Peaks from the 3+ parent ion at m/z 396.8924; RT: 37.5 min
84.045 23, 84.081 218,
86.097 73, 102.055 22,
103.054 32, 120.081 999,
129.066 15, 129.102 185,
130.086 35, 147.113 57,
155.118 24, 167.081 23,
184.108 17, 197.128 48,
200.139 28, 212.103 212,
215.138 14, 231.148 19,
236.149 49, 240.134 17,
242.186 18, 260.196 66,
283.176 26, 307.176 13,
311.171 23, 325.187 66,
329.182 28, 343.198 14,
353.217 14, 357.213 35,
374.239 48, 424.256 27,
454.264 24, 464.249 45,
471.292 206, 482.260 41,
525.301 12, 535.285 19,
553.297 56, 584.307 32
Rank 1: EIKEAFPNLK
Chance of being right: 0.90
Modifications: none
Chemical formula: C55H89N13O16
Theoretical neutral mass: 1187.6550 Da
Mass error: +0.3 ppm
Intensity explained: 87%
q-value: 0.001
Protein: 3-hexulose-6-phosphate synthase (hxlA, A0A0B6A5I4)
Location: 46-55
Taxon: Priestia megaterium
Measured neutral mass: 1187.655 Da
Order taken from the database: E1-F6
Interpreted peaks: 147.113 = y1 +K, 260.196 = y2 +L, 374.239 = y3 +N, 471.292 = y4 +P, 236.149 = y4^2+, 129.102 = y1-H2O, 130.086 = y1-NH3, 242.186 = y2-H2O, 357.213 = y3-NH3, 454.264 = y4-NH3, 353.217 = b3-H2O, 482.260 = b4-H2O, 553.297 = b5-H2O, 102.055 = a1, 215.138 = a2, 184.108 = internal PN-CO, 212.103 = internal PN, 311.171 = internal KEA-H2O, 325.187 = internal PNL, 329.182 = internal KEA, 84.045 = imm(E-H2O), 84.081 = imm(K-NH3), 86.097 = imm(L/I), 120.081 = imm(F)

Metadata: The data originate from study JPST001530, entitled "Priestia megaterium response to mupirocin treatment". Sample source (organism): Priestia megaterium NBRC 15308 = ATCC 14581. Experimental condition: strain: NBRC 15308 (ATCC 14581). Peptides were produced with trypsin as the protease. The peptides were measured on Q Exactive.